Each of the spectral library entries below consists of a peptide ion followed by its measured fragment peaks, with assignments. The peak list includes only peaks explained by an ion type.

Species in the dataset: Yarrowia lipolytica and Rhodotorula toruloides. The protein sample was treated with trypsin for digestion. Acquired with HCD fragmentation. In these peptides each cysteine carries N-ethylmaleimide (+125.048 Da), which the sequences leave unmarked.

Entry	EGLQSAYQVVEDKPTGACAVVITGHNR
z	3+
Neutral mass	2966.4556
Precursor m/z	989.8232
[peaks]
169.060(4) b(2)-18
175.118(4) y(1)
187.071(11) b(2)
282.145(10) b(3)-18
287.136(4) internal-QSA
292.130(7) internal-YQ
299.170(10) internal-GLQ
300.153(4) b(3)
410.202(13) b(4)-18
428.213(8) b(4)
450.199(7) internal-QSAY
483.240(11) y(4)
497.237(6) b(5)-18
515.239(4) b(5)
568.271(12) b(6)-18
584.290(24) y(5)
586.284(8) b(6)
697.373(23) y(6)
731.332(6) b(7)-18
760.888(17) y(14)(2+)
796.440(32) y(7)
824.930(32) y(15)(2+)
877.402(7) b(8)
882.450(13) y(16)(2+)
890.108(10) y(24)(3+)
895.508(13) y(8)
927.805(4) y(25)(3+)
938.446(5) y(17)-17(2+)
946.964(26) y(17)(2+)
958.454(9) b(9)-18
966.544(8) y(9)
976.476(10) b(9)
983.818(26) parent-18(3+)
996.501(60) y(18)(2+)
1046.034(41) y(19)(2+)
1075.536(6) b(10)
1101.052(8) y(20)-18(2+)
1110.067(36) y(20)(2+)
1191.595(99) y(21)(2+)
1194.607(15) y(10)
1227.113(47) y(22)(2+)
1261.614(8) y(23)-18(2+)
1270.629(100) y(23)(2+)
1322.670(7) y(12)
1326.141(15) y(24)-17(2+)
1334.655(17) y(24)(2+)
1520.760(41) y(14)
Assignment confidence: firm

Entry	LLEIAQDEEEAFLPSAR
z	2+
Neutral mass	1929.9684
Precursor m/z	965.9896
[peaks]
175.118(8) y(1)
199.180(17) a(2)
215.138(9) internal-LE-28
227.174(27) b(2)
243.132(8) internal-LE
333.188(6) y(3)
356.217(49) b(3)
427.256(8) internal-LEIA
430.240(100) y(4)
469.300(9) b(4)
540.341(7) b(5)
543.325(34) y(5)
690.390(18) y(6)
761.434(16) y(7)
890.470(19) y(8)
1019.514(21) y(9)
1148.567(11) y(10)
1241.570(8) b(11)
1263.580(51) y(11)
1388.660(10) b(12)
1391.645(42) y(12)
1462.681(74) y(13)
1575.753(12) y(14)
Assignment confidence: firm

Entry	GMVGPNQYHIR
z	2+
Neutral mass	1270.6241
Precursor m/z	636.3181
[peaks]
112.086(6) imm R-17
136.075(13) imm Y
155.080(4) internal-GP
157.107(13) y(1)-18
158.091(6) y(1)-17
161.073(21) a(2)
175.118(57) y(1)
189.068(29) b(2)
269.124(10) internal-GPN
288.136(5) b(3)
288.202(12) y(2)
345.159(6) b(4)
415.717(6) y(6)(2+)
425.262(15) y(3)
455.727(8) y(7)-17(2+)
464.242(57) y(7)(2+)
484.241(9) y(8)-17(2+)
492.753(90) y(8)(2+)
542.287(49) y(9)(2+)
588.322(21) y(4)
627.317(98) parent-18(2+)
699.360(6) y(5)-17
716.384(15) y(5)
830.425(15) y(6)
927.478(58) y(7)
984.498(100) y(8)
1083.567(27) y(9)
Assignment confidence: firm

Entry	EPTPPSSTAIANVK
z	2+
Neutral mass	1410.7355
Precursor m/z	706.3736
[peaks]
129.102(2) y(1)-18
147.112(3) y(1)
199.106(5) a(2)
209.091(3) b(2)-18
227.102(2) b(2)
246.179(2) y(2)
264.134(2) internal-PPS-18
282.144(2) internal-PPS
310.138(4) b(3)-18
328.150(2) b(3)
360.223(3) y(3)
407.189(2) b(4)-18
431.259(6) y(4)
494.275(7) y(10)(2+)
533.797(2) y(11)-18(2+)
542.802(100) y(11)(2+)
544.346(2) y(5)
584.323(4) y(12)-18(2+)
591.280(2) b(6)-18
593.324(4) y(12)(2+)
615.383(3) y(6)
678.310(4) b(7)-18
716.427(5) y(7)
803.460(8) y(8)
890.494(8) y(9)
987.544(28) y(10)
1084.596(24) y(11)
1185.647(6) y(12)
Assignment confidence: firm

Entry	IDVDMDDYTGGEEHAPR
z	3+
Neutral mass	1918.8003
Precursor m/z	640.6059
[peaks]
136.076(24) imm Y
201.123(26) a(2)
229.118(61) b(2)
272.172(22) y(2)
330.128(17) internal-DVD
477.224(17) y(9)(2+)
480.268(12) y(4)
558.757(17) y(10)(2+)
609.313(17) y(5)
616.268(20) y(11)(2+)
673.787(33) y(12)(2+)
739.307(52) y(13)(2+)
795.378(11) y(7)
796.818(100) y(14)(2+)
846.356(87) y(15)(2+)
852.397(46) y(8)
903.866(91) y(16)(2+)
953.445(48) y(9)
1116.511(16) y(10)
1231.546(19) y(11)
Assignment confidence: firm